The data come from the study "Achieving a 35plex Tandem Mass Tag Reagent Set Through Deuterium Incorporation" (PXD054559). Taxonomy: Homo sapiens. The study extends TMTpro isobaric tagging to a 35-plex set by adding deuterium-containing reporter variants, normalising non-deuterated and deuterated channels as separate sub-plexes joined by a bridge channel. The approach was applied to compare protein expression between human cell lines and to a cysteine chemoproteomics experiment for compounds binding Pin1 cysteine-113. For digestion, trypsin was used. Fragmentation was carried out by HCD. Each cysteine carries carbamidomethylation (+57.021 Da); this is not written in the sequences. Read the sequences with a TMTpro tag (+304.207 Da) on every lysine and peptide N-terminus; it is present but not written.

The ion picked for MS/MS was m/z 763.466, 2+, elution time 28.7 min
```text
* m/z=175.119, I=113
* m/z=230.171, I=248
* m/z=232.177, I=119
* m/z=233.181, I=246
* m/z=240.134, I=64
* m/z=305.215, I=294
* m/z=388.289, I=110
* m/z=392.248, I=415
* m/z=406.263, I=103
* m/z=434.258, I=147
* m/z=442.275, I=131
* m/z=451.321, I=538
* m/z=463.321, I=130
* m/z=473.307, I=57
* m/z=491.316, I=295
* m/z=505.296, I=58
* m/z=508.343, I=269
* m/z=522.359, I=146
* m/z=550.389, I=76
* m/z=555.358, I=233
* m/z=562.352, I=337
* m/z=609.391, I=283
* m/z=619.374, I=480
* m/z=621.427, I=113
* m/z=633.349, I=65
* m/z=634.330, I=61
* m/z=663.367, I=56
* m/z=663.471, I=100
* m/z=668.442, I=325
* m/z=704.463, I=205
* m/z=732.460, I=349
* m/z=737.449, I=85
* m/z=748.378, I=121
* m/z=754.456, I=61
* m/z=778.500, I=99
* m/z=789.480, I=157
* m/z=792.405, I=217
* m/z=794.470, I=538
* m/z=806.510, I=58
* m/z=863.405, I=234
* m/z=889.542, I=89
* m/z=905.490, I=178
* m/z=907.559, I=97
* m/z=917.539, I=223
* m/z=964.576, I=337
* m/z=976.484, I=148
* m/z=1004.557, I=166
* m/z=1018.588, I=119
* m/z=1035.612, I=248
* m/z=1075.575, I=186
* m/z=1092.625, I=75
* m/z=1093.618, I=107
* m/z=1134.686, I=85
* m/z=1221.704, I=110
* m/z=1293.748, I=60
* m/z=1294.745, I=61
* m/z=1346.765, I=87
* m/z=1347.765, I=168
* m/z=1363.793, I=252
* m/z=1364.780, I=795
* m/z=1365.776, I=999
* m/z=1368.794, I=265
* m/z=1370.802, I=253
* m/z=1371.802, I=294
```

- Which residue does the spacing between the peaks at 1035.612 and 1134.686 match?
  The gap comes to 99.074. The residue that fits is valine (V), residue mass 99.068.

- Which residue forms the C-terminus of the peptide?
  K, lysine.

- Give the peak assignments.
  y1	451.321
y2	508.343
y3	609.391
y4	737.449
y5	794.470
y6	907.559
y7	964.576
y8	1035.612
y9	1134.686
b1	392.248
b2	491.316
b3	562.352
b4	619.374
b5	732.460
b6	789.480
b7	917.539
b8	1018.588
y6-18	889.542
b2-18	473.307
a2	463.321
a5	704.463
p-18^2	754.456
tag ion	305.215

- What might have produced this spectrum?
  SVAGIGQTGK, probability 0.99

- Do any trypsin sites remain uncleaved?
  No, none.